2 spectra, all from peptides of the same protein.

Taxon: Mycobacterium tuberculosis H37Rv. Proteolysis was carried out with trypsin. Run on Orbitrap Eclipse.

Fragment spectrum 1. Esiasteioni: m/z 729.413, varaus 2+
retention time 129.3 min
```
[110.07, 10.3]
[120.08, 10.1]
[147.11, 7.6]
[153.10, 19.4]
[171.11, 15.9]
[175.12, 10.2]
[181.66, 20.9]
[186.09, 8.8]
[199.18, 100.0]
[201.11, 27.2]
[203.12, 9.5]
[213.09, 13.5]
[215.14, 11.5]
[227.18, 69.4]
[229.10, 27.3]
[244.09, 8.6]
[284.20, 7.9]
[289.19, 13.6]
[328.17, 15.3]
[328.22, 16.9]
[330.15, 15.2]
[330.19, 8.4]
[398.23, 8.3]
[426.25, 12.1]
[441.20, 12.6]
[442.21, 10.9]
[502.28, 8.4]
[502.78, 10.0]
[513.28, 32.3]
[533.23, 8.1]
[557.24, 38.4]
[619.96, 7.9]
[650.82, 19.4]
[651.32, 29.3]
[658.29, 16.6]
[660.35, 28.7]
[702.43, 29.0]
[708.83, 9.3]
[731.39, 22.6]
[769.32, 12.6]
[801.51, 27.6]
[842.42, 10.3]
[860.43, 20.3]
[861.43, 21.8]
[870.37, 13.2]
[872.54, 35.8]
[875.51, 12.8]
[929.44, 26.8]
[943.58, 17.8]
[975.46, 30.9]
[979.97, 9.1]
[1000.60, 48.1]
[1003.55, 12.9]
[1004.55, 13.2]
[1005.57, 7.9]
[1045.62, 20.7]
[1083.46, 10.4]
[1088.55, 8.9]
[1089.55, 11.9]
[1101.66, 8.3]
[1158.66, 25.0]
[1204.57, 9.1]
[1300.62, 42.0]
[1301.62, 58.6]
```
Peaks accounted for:
y1 175.12
y6 702.43
y7 801.51
y8 872.54
y9 943.58
y10 1000.60
y11 1101.66
y12 1158.66
b2 171.11
b2-H2O 153.10
Candidate: LGEGTGAAVALMVLR - firm
Apparently also in the isolation window: LLTPMVNDPDLDEAFSHAAK, charge 3, m/z 728.69; its peaks: y1 147.11, b2 227.18, y3 289.19, b3 328.22, y4 426.25, y5 513.28, y6 660.35, y7 731.39, y8 860.43, y9 975.46, y10 1088.55, y12 1300.62

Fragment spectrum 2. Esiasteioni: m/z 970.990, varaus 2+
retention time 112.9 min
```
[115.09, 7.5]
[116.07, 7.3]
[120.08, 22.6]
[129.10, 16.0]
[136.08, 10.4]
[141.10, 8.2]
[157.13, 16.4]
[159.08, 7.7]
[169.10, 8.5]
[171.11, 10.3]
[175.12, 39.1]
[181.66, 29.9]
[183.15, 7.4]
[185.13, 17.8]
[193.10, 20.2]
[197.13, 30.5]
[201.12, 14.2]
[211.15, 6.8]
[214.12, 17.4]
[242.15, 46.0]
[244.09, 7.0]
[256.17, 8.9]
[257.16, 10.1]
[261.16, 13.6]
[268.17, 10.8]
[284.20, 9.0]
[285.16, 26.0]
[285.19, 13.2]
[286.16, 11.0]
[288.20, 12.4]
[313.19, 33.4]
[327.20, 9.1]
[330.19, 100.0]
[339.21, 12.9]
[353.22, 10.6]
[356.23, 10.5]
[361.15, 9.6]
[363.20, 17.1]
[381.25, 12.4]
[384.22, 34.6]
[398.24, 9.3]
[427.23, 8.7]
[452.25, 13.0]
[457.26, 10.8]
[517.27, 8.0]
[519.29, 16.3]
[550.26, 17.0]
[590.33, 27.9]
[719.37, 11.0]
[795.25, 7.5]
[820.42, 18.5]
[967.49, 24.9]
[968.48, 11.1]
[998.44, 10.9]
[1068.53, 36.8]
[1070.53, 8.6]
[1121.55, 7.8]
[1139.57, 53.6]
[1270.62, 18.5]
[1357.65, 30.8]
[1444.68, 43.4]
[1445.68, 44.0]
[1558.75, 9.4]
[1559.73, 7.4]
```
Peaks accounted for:
y1 175.12
y3 363.20
y5 519.29
y6 590.33
y7 719.37
y8 820.42
y9 967.49
y10 1068.53
y11 1139.57
y12 1270.62
y13 1357.65
y14 1444.68
b3 242.15
b4 313.19
b5 384.22
a2 115.09
a5 356.23
int(AL-CO) 157.13
int(AV) 171.11
int(AL) 185.13
int(LS) 201.12
int(AAL) 256.17
imm. F 120.08
y14 M+1 1445.68
Candidate: AAVAALSSMATFTEAGVSTR - firm

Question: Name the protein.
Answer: Nicotinate-nucleotide--dimethylbenzimidazole phosphoribosyltransferase (cobT, P9WP85).

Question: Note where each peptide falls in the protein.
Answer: LGEGTGAAVALMVLR (312-326), AAVAALSSMATFTEAGVSTR (327-346).

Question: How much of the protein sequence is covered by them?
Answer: The covered part amounts to 35 of 361 residues (10%).